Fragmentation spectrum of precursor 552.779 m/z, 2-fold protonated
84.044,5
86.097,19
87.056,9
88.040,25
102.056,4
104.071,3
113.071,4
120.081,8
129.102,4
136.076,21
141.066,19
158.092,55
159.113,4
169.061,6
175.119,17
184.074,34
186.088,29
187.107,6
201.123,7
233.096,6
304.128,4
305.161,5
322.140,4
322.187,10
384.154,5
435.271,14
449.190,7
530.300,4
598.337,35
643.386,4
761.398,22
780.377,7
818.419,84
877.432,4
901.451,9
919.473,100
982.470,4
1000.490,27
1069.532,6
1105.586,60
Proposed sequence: NATGYYIFR
Estimated probability: 99%
Formula: C52H73N13O14
Calculated monoisotopic mass: 1103.5400 Da
Share of listed intensity explained: 65%
Bonds covered: 7 of 8
Protein's organism: Homo sapiens
Stretches of unproven order: N1-A2
What each peak is:
84.044,5 <n/a>
86.097,19 <L/I immonium>
87.056,9 <a1>
88.040,25 <n/a>
102.056,4 <n/a>
104.071,3 <n/a>
113.071,4 <n/a>
120.081,8 <F immonium>
129.102,4 <n/a>
136.076,21 <Y immonium>
141.066,19 <n/a>
158.092,55 <a2>
159.113,4 <n/a>
169.061,6 <b2-NH3>
175.119,17 <y1>
184.074,34 <n/a>
186.088,29 <b2>
187.107,6 <n/a>
201.123,7 <n/a>
233.096,6 <n/a>
304.128,4 <TGY-H2O internal>
305.161,5 <y2-NH3>
322.140,4 <TGY internal>
322.187,10 <y2>
384.154,5 <GYY internal>
435.271,14 <y3>
449.190,7 <n/a>
530.300,4 <n/a>
598.337,35 <y4>
643.386,4 <n/a>
761.398,22 <y5>
780.377,7 <n/a>
818.419,84 <y6>
877.432,4 <n/a>
901.451,9 <y7-H2O>
919.473,100 <y7>
982.470,4 <n/a>
1000.490,27 <n/a>
1069.532,6 <n/a>
1105.586,60 <n/a>

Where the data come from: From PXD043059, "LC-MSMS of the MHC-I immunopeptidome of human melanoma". Sample origin: Homo sapiens. Sample details: extract: MHC class I immunoprecipitated peptides. Prep note: protease digestion skipped. Analysis was carried out on orbitrap.